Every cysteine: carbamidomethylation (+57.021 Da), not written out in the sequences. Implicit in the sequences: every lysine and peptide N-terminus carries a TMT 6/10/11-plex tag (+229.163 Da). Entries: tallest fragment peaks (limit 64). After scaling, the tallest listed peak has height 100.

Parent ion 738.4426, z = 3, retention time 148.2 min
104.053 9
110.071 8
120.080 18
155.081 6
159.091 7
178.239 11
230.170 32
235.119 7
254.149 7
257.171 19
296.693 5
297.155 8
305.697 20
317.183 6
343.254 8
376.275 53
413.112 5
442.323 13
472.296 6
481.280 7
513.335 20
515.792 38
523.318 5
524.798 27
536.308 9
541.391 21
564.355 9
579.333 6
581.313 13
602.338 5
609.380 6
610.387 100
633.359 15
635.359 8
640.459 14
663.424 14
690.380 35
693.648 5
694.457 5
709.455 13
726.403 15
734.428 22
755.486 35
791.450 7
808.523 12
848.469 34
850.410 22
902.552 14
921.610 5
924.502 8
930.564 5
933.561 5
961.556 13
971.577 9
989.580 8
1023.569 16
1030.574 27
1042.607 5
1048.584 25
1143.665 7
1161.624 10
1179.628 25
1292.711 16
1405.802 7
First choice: LEYVGGISMLIVVPHK (99%)
Mods: only the fixed ones; Molecular formula: C98[13C]8H175N21[15N]2O25S; Share of listed intensity explained: 52%; Cleavages seen: 15 of 15; Protein match: Serpin domain-containing protein (SERPIND1, A0ABI8AET7); Location: 344-359; Organism: Felis catus; Precursor neutral mass: 2212.306 Da
Explained peaks:
104.053 9 M immonium
110.071 8 H immonium
120.080 18 unknown
155.081 6 unknown
159.091 7 unknown
178.239 11 unknown
230.170 32 whole tag
235.119 7 internal PH
254.149 7 unknown
257.171 19 y2^2
296.693 5 unknown
297.155 8 unknown
305.697 20 y3^2
317.183 6 unknown
343.254 8 b1
376.275 53 y1
413.112 5 unknown
442.323 13 unknown
472.296 6 b2
481.280 7 unknown
513.335 20 y2
515.792 38 unknown
523.318 5 unknown
524.798 27 unknown
536.308 9 unknown
541.391 21 unknown
564.355 9 unknown
579.333 6 unknown
581.313 13 unknown
602.338 5 unknown
609.380 6 unknown
610.387 100 y3
633.359 15 unknown
635.359 8 b3
640.459 14 unknown
663.424 14 unknown
690.380 35 unknown
693.648 5 unknown
694.457 5 unknown
709.455 13 y4
726.403 15 unknown
734.428 22 b4
755.486 35 unknown
791.450 7 b5
808.523 12 y5
848.469 34 b6
850.410 22 unknown
902.552 14 unknown
921.610 5 y6
924.502 8 unknown
930.564 5 unknown
933.561 5 a7
961.556 13 b7
971.577 9 unknown
989.580 8 unknown
1023.569 16 unknown
1030.574 27 b8-H2O
1042.607 5 unknown
1048.584 25 b8
1143.665 7 unknown
1161.624 10 b9-H2O
1179.628 25 b9
1292.711 16 b10
1405.802 7 b11
Likely co-fragmented peptide: VSYFPTVPGVYIVSTK (3+), giving y3 = 564.355, b3 = 579.333, y4 = 663.424, b4 = 726.403, b6 = 924.502, b7 = 1023.569

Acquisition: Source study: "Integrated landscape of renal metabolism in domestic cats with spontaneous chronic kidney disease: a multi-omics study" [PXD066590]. The sample was taken from Felis catus. Cleavage enzyme: trypsin. Data acquired on Orbitrap Fusion Lumos.